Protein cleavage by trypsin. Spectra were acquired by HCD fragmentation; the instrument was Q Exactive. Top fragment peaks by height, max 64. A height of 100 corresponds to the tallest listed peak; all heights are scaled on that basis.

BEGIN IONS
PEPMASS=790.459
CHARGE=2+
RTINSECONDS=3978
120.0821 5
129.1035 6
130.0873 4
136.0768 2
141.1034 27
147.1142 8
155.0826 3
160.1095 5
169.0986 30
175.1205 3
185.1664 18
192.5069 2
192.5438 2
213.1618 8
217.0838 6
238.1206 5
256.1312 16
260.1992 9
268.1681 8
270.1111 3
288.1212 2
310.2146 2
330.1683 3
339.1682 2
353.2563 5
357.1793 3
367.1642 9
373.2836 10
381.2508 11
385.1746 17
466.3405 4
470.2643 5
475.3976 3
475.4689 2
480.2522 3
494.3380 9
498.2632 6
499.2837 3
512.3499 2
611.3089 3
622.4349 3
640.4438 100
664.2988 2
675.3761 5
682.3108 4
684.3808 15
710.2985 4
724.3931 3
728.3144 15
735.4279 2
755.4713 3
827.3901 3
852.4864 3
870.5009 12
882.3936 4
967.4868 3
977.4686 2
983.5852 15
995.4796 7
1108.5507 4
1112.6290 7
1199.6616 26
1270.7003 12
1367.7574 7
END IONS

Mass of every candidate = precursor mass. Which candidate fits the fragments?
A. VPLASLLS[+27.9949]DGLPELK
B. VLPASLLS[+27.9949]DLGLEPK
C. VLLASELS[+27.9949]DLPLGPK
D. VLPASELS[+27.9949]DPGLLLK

D, i.e. VLPASELS[+27.9949]DPGLLLK.

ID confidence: very likely, 90%
Fragment assignments:
mz,ion
129.1035,y1-H2O
130.0873,y1-NH3
141.1034,int(PA-CO)
147.1142,y1
155.0826,int(PG)
169.0986,int(PA)
185.1664,a2
213.1618,b2
217.0838,int(SE)
238.1206,int(PAS-H2O)
256.1312,int(PAS)
260.1992,y2
268.1681,int(PGL)
270.1111,int(DPG)
288.1212,int(ASE)
310.2146,b3
330.1683,int(SEL)
353.2563,a4
373.2836,y3
381.2508,b4
385.1746,int(PASE)
494.3380,int(PGLLL)
498.2632,int(PASEL)
640.4438,y6
675.3761,y13-H2O++
684.3808,y13++
755.4713,y7
852.4864,y8-H2O
870.5009,y8
983.5852,y9
1112.6290,y10
1199.6616,y11
1270.7003,y12
1367.7574,y13